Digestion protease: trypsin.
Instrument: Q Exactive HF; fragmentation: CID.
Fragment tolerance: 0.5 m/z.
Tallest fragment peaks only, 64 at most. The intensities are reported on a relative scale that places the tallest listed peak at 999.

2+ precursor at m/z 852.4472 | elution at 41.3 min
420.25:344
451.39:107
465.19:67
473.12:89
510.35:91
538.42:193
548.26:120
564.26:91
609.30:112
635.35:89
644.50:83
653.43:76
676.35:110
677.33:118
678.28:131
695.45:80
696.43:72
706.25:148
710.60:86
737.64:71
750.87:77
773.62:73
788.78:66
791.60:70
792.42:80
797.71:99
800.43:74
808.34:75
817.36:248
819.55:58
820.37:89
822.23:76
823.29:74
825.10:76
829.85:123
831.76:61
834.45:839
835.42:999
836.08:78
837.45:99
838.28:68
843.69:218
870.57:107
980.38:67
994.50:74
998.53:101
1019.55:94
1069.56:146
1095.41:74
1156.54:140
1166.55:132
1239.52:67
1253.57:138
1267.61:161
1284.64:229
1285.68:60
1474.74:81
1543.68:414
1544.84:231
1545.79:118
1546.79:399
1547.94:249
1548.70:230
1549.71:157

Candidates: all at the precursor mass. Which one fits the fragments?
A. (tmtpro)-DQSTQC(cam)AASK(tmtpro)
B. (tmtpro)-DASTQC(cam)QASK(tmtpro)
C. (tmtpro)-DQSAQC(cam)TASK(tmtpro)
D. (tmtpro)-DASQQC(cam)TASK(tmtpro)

The answer is C.

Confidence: 99%
Peaks accounted for: y1 +K(tmtpro) = 451.39, y2 +S = 538.42, y3 +A = 609.30, y4 +T = 710.60, y5 +C(cam) = 870.57, y6 +Q = 998.53, y7 +A = 1069.56, y8 +S = 1156.54, y9 +Q = 1284.64, b1 +(tmtpro)-D = 420.25, b2 +Q = 548.26, b3 +S = 635.35, b4 +A = 706.25, b5 +Q = 834.45, b6 +C(cam) = 994.50, b7 +T = 1095.41, b8 +A = 1166.55, b9 +S = 1253.57, y6-H2O = 980.38, y9-NH3 = 1267.61, b5-NH3 = 817.36, a4 = 678.28, precursor-H2O++ = 843.69, y9 isotope = 1285.68